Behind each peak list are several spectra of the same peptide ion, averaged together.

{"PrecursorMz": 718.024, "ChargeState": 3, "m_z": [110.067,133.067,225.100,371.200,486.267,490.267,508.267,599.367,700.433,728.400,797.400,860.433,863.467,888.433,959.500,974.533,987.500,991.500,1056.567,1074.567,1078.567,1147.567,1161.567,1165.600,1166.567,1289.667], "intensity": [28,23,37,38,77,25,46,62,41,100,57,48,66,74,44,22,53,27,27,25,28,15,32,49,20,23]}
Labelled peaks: y3 371.200, y4 508.267, y8 863.467, y9 991.500, y10 1078.567, y11 1165.600, b4 486.267, b5 599.367, b6 728.400, b7 888.433, b8 987.500, b9 1074.567, b10 1161.567, b11 1289.667, y4-H2O 490.267, y11-H2O 1147.567, a7 860.433, a8 959.500, int. HS 225.100
Rank 1: RVTELEC(+57.02)VSSQANAVHSHK
Confidence in the match: high
Matched intensity: 80%
Cleavages seen: 10 of 18
From protein: Homer protein homolog 1 (Homer1, Q9Z214)

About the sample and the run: Sampled organism(s): Rattus norvegicus. MS2 fragmentation method: CID.